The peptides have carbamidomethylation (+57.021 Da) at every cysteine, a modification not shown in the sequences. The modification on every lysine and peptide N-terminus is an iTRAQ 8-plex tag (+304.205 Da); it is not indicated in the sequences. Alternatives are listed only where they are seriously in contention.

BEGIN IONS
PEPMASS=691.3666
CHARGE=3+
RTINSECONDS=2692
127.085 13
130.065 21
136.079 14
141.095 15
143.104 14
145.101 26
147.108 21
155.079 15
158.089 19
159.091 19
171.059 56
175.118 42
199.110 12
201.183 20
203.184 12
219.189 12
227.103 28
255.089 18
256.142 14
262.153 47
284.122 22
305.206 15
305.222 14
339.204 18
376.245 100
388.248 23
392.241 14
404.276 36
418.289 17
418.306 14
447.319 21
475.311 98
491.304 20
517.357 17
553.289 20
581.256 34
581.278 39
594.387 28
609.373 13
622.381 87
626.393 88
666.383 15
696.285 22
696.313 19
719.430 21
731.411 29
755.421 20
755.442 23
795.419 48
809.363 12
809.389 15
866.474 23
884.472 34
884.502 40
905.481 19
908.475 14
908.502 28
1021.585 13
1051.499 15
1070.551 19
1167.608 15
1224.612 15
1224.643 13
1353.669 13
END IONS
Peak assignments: 175.12 y1 +R | 626.39 y5 | 755.44 y6 +E | 884.47 y7 +E | 1070.55 y8 +W | 1167.61 y9 +P | 1224.64 y10 +G | 1353.67 y11 +E | 376.25 b1 +A | 475.31 b2 +V | 622.38 b3 +F | 719.43 b4 +P | 905.48 b6 +EG | 158.09 y1-NH3 | 609.37 y5-NH3 | 866.47 y7-H2O | 447.32 a2 | 594.39 a3 | 284.12 internal PEG | 159.09 imm W
Sequences that fit:
1) AVFPEGPWEEPLQLR, probability 90%
Molecular formula: C90[13C]7H146N23[15N]O26
Monoisotopic mass: 2071.1045 Da
Precursor mass error: -12.8 ppm
Intensity explained: 43%
Protein: Arf-GAP with Rho-GAP domain, ANK repeat and PH domain-containing protein 1 (Arap1, Q4LDD4)
Residues: 895-909
Stretches of unproven order: P11-L14

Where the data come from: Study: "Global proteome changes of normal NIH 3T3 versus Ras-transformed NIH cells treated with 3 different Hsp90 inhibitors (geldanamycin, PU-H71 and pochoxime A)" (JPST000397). Sample organism: Mus musculus. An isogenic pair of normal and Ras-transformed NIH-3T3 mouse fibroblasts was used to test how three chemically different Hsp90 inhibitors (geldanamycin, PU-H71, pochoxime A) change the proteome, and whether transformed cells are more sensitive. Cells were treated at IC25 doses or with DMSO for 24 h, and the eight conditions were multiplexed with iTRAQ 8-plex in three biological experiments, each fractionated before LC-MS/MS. Sample details: material: cultured fibroblast cells; time: 24 h treatment; medium: DMEM with 10% fetal bovine serum; mixed in run: normal NIH-3T3 and Ras-transformed NIH-3T3 cells treated with vehicle (DMSO), geldanamycin, PU-H71 or pochoxime A. Peptides were produced with trypsin as the protease. Measurements were performed with TripleTOF 5600 as the instrument.